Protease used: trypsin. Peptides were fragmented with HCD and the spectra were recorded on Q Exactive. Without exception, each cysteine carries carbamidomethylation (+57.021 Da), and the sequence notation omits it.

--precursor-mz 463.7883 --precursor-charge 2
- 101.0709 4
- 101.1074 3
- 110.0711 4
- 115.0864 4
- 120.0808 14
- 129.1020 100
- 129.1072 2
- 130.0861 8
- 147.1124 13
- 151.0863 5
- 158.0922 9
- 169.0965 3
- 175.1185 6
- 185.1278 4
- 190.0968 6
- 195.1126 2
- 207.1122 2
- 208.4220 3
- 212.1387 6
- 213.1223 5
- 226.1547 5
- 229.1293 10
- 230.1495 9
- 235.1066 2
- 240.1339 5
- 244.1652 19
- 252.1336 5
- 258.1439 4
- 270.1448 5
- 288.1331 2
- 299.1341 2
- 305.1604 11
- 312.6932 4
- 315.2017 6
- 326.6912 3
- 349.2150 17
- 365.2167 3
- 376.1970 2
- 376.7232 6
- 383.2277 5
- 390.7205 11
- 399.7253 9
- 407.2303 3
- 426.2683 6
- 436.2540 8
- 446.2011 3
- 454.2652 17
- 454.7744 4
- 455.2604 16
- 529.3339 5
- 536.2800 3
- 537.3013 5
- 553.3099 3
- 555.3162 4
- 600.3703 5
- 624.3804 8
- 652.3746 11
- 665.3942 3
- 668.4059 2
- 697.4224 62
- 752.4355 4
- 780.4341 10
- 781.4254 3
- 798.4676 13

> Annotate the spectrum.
{"y1+ +K": 147.1124, "y2+ +P": 244.1652, "y3+ +A": 315.2017, "y5+ +TL": 529.3339, "y6+ +A": 600.3703, "y7+ +P": 697.4224, "y7++": 349.2150, "y8+ +T": 798.4676, "b2+ +KT": 230.1495, "y1-H2O+": 129.1020, "y1-NH3+": 130.0861, "y2-H2O+": 226.1547, "b2-H2O+": 212.1387, "b2-NH3+": 213.1223, "b7-H2O+": 665.3942, "a1+": 101.1074, "int(TPA-H2O)": 252.1336, "int(TPA)": 270.1448, "int(PATL)": 383.2277, "int(PATLA)": 454.2652}

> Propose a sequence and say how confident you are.
KTPATLAPK (firm, 99%)

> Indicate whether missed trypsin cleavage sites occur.
Yes; the enzyme missed 1, after K1.

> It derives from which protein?
Nascent polypeptide-associated complex subunit alpha, muscle-specific form (NACA, E9PAV3), residues 1537 to 1545.

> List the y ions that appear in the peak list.
y1, y2, y3, y5, y6, y7 and y8.

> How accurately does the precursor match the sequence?
Using the theoretical m/z of 463.7871, one obtains an error of +2.6 ppm.